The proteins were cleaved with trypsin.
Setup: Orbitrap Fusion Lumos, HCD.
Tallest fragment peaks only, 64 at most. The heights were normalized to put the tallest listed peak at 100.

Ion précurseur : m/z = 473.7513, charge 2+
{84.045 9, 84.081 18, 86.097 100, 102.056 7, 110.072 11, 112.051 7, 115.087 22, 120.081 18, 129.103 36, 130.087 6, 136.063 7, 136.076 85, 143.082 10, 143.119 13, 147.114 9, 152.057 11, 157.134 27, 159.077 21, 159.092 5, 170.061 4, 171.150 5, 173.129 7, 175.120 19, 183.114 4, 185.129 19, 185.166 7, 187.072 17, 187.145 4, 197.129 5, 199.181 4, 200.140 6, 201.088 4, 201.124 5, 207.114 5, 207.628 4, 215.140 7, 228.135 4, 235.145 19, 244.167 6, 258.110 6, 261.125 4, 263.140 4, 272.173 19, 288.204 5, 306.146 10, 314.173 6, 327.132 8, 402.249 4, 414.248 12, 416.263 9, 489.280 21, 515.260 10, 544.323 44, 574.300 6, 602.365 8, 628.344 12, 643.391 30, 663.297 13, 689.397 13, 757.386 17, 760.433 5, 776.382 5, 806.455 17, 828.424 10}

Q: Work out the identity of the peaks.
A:
y1 +R 175.12
y4 +VAG 402.25
y5 +S 489.28
y6 +I 602.37
y7 +S 689.40
y8 +A 760.43
b2 +DA 187.07
b3 +A 258.11
b4-H2O 327.13
a2 159.08
VAG internal 228.14
Imm-L/I 86.10

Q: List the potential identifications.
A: DAASISVAGR
Match confidence: firm, 99%
Also possible: -

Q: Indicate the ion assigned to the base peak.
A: m/z 86.097: Imm-L/I, the immonium ion of leucine or isoleucine.

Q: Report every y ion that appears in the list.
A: y1, y4, y5, y6, y7 and y8.